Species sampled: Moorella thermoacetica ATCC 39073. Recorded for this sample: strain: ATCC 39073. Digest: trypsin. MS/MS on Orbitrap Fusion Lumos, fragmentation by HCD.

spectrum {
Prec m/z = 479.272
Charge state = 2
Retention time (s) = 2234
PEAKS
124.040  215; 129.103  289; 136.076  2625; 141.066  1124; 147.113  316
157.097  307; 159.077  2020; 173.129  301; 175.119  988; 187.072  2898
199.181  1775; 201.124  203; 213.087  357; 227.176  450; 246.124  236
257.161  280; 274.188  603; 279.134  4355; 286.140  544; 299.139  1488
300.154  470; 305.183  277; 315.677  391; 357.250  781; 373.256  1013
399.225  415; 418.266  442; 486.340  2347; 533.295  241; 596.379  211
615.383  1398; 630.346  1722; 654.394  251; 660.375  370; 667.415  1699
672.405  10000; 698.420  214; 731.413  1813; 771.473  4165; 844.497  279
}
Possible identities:
1) GEVGELVVR (firm)
Molecular formula: C41H72N12O14; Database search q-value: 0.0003; Stretches of unproven order: G1-E2
Ion assignments:
* 129.10 = int. VG-CO
* 157.10 = int. VG
* 159.08 = a2
* 175.12 = y1
* 187.07 = b2
* 257.16 = y2-NH3
* 274.19 = y2
* 286.14 = b3
* 300.15 = int. GEL
* 373.26 = y3
* 399.23 = int. VGEL
* 486.34 = y4
* 615.38 = y5
* 654.39 = y6-H2O
* 672.41 = y6
* 771.47 = y7
Probable second peptide in the scan: IIAGVM[Oxidation]PLK (2+), giving y1 147.11, b2 227.18, y3 357.25, y6 660.38, y7 731.41, y8 844.50